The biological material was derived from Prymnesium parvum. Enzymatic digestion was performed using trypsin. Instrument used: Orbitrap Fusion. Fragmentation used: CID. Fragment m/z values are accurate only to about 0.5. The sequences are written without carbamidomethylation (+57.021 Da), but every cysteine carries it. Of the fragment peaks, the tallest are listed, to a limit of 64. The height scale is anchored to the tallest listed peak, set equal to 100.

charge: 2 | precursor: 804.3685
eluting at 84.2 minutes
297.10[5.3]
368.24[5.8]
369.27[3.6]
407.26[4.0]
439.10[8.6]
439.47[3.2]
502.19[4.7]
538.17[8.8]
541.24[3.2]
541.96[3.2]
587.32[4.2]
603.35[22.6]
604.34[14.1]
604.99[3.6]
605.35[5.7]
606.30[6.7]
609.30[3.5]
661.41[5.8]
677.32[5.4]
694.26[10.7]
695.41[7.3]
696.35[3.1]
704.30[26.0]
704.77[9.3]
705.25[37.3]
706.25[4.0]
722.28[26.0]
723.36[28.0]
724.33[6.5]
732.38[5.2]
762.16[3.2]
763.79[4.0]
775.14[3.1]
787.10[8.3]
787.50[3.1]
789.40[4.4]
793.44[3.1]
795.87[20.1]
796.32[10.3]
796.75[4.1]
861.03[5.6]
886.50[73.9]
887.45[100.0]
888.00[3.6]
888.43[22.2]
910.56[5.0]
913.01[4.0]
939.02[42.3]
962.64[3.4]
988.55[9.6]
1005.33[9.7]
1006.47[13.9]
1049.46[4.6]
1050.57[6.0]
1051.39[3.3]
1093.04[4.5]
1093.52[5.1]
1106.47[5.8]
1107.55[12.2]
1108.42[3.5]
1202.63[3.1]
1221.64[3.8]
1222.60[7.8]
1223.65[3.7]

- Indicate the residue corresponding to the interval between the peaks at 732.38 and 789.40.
  The spacing of 57.02 matches glycine (G), whose residue mass is 57.02.

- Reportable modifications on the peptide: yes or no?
  No.

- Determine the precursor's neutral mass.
  It comes to 1606.722 Da, via (m/z − 1.00728) × 2.

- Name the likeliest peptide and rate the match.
  VTWDGYPGEPVEMK
ID confidence: very strong, 99%
Other candidates: nothing close

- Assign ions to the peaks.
  886.50 (y(8)), 722.28 (b(6)), 603.35 (y(5)), 694.26 (a(6)), 796.32 (prec-NH3^2+), 1005.33 (b(9)), 704.77 (y(12)^2+), 1106.47 (y(10)), 732.38 (y(6)), 502.19 (b(4)), 1049.46 (y(9)), 789.40 (y(7)), 407.26 (y(3)), 1221.64 (y(11)), 541.24 (b(5)-H2O)

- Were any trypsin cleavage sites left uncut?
  No missed cleavages.

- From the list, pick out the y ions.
  y3, y5, y6, y7, y8, y9, y10, y11 and y12.

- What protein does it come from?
  tRNA-binding domain-containing protein (AB1Y20_011333, A0AB34IMX3), residues 372 to 385.